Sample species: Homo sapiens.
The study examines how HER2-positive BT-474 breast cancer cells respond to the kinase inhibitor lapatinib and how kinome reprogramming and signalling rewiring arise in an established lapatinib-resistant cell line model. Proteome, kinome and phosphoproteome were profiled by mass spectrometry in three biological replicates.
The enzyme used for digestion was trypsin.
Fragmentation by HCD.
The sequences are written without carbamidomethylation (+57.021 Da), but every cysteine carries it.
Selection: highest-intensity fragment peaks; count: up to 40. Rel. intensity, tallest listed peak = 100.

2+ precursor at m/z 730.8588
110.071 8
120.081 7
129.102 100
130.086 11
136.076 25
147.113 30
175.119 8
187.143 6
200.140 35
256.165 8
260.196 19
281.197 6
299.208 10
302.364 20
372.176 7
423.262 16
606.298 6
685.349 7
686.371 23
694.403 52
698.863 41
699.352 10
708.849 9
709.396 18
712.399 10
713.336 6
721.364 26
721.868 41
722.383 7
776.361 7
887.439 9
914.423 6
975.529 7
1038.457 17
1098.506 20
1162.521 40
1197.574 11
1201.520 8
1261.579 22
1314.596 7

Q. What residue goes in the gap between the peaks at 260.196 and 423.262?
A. The gap amounts to 163.066; the matching residue is tyrosine (Y) at residue mass 163.063.

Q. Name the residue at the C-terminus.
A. Residue: lysine (K).

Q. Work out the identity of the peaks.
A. 120.081 [imm. F], 129.102 [y1-H2O], 130.086 [y1-NH3], 136.076 [imm. Y], 147.113 [y1], 200.140 [b2], 260.196 [y2], 281.197 [b3-H2O], 299.208 [b3], 423.262 [y3], 685.349 [y5], 698.863 [p-CH4SO++], 776.361 [b7], 914.423 [y7], 1038.457 [b9], 1098.506 [y9-CH4SO], 1162.521 [y9], 1197.574 [y10-CH4SO], 1201.520 [b10], 1261.579 [y10], 1314.596 [b11]

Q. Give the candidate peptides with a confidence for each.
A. AKVTM(+15.99)NDFDYLK
How sure: 0.99
Lower-ranked matches: nothing close

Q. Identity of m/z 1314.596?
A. The ion b11 gives the peak at m/z 1314.596; it corresponds to the first 11 residues (AKVTMNDFDYL), charge 1+.